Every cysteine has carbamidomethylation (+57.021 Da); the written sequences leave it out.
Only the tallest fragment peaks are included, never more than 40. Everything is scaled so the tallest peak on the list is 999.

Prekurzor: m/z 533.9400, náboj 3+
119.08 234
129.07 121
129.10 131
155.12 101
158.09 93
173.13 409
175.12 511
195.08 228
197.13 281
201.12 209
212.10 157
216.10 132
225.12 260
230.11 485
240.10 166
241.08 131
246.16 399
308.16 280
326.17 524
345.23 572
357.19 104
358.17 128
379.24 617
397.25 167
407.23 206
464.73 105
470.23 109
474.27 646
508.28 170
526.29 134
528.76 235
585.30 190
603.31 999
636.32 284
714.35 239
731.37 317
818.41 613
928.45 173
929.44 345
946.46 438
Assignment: [-17.0265]-QLTVTQQSQEEVAR (secure)
Formula: C66H110N20O26
Precursor error: +5.1 ppm
From protein: Huntingtin-interacting protein 1-related protein (HIP1R, O75146)
Position in protein: 474-487
Neutral mass: 1598.798 Da
Order not shown by the fragments: Q1-L2, V4-T5
Marked peaks: y_1-NH3 (158.09), int. TV-CO (173.13), y_1 (175.12), a_2 (197.13), int. TV (201.12), int. TQ-H2O (212.10), int. QS (216.10), b_2 (225.12), int. TQ (230.11), y_2 (246.16), b_3-H2O (308.16), b_3 (326.17), y_3 (345.23), y_6-H2O 2+ (357.19), int. TQQ (358.17), b_4-H2O (407.23), y_8-H2O 2+ (464.73), y_4 (474.27), b_5-H2O (508.28), b_5 (526.29), y_9-H2O 2+ (528.76), y_5-H2O (585.30), y_5 (603.31), y_6-NH3 (714.35), y_6 (731.37), y_7 (818.41), y_8-H2O (928.45), y_8-NH3 (929.44), y_8 (946.46)

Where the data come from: The biological material was derived from Homo sapiens. The enzyme used for digestion was trypsin. The spectra were recorded with HCD fragmentation.